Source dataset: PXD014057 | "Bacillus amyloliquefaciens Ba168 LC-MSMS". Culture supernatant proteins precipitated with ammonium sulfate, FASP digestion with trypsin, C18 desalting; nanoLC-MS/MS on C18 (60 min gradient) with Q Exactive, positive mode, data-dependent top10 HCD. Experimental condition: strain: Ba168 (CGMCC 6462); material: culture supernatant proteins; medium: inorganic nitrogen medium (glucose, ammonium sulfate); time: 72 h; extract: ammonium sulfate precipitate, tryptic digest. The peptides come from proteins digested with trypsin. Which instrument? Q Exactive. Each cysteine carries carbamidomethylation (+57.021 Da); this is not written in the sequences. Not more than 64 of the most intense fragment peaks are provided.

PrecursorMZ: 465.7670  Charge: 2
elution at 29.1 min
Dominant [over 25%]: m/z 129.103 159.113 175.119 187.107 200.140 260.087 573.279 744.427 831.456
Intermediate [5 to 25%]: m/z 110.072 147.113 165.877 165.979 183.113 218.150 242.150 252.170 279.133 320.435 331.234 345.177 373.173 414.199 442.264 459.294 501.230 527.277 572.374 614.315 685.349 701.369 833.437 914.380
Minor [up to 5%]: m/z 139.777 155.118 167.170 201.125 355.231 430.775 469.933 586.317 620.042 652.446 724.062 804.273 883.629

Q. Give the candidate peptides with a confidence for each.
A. VSGDLQIAK
Reliability: 0.99

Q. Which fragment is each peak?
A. 147.11 is y1, 218.15 is y2, 331.23 is y3, 459.29 is y4, 572.37 is y5, 744.43 is y7, 831.46 is y8, 187.11 is b2, 129.10 is y1-H2O, 200.14 is y2-H2O, 201.13 is y2-NH3, 442.26 is y4-NH3, 159.11 is a2, 260.09 is int. SGD, 373.17 is int. SGDL, 414.20 is int. GDLQ

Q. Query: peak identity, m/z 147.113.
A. m/z 147.113 is labelled y1, which refers to the last residue (K), charge 1+.

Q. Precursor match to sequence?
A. With a calculated m/z of 465.7664, the error comes to +1.3 ppm.